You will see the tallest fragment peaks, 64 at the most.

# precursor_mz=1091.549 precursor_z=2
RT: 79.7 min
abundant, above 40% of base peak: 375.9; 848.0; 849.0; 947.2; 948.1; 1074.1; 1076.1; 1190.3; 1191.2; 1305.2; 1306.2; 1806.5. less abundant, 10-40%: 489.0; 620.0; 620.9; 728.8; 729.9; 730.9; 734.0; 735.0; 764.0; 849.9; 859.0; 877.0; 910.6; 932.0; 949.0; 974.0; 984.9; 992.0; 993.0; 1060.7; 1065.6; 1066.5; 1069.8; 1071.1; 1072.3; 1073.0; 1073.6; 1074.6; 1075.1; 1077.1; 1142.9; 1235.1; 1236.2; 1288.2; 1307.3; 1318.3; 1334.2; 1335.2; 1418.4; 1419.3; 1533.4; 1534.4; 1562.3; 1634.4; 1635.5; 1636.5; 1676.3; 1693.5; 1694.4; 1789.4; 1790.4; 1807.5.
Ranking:
- TFAEVTDLDNEVNNMLK[TMT6plex] (prob. 99%)
Molecular formula: C91[13C]4H153N22[15N]O33S; Calculated mass: 2181.0826 Da; Intensity explained: 63%; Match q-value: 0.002; Species: Homo sapiens; Precursor neutral mass: 2181.083 Da; Residues the ladder does not order: T1-V5, N10-E11
Interpreted peaks: 375.9 y1; 489.0 y2; 620.0 y3; 734.0 y4; 735.0 y4 M+1; 764.0 b7; 848.0 y5; 849.0 y5 M+1; 859.0 b8-H2O; 877.0 b8; 947.2 y6; 948.1 y6 M+1; 974.0 b9-H2O; 992.0 b9; 993.0 b9 M+1; 1190.3 y8; 1235.1 b11; 1236.2 b11 M+1; 1288.2 y9-NH3; 1305.2 y9; 1306.2 y9 M+1; 1334.2 b12; 1335.2 b12 M+1; 1418.4 y10; 1419.3 y10 M+1; 1533.4 y11; 1534.4 y11 M+1; 1562.3 b14; 1634.4 y12; 1676.3 b15-NH3; 1789.4 b16-NH3; 1790.4 b16-NH3 M+1; 1806.5 b16; 1807.5 b16 M+1

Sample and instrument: Taxon: Homo sapiens. Digestion of the proteins employed trypsin. The instrument in this experiment was Orbitrap Fusion; ions were fragmented by CID. The fragment scans are low resolution (about ±0.5 m/z).